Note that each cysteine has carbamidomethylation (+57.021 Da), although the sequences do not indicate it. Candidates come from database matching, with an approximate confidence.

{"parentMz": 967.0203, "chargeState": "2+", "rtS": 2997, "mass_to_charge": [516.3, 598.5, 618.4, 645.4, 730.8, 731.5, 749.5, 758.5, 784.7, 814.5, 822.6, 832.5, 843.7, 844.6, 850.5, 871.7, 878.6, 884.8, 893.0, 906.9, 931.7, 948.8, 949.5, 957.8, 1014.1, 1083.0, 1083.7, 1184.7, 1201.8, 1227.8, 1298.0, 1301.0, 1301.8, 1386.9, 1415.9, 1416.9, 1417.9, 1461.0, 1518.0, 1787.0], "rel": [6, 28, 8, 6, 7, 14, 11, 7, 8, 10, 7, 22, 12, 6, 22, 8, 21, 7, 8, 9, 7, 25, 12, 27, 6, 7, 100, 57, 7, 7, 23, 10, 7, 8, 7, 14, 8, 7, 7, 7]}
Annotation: [(516.3, "y4"), (618.4, "b7-H2O"), (645.4, "y5"), (749.5, "b8"), (758.5, "y6"), (822.6, "a9"), (832.5, "b9-H2O"), (850.5, "b9"), (871.7, "y7"), (1083.7, "y9"), (1184.7, "y10"), (1298.0, "y11"), (1417.9, "b14"), (1461.0, "y12"), (1787.0, "b17")]
Candidates, best first: {"GSLASGYLTPDLLEQQIK": "near certain, 99%"}
Formula: C86H141N21O29; Calculated monoisotopic mass: 1932.0204 Da; Backbone bonds with an ion: 9 of 17; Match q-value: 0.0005; Protein match: Probable nitronate monooxygenase (yrpB, O05413); Specificity: one end was not made by the enzyme; Stretches of unproven order: G1-G6, P10-D11, Q15-I17

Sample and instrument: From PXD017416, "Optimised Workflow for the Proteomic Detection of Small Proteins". Sample source (organism): Bacillus subtilis subsp. subtilis str. 168. The sample: strain: 168 trp+; material: cells (intracellular proteins); extract: Lys-C digest; method: LTQ Orbitrap Elite, CID. The spectra were recorded with CID fragmentation. Low-resolution MS/MS; allow 0.5 m/z on fragment masses.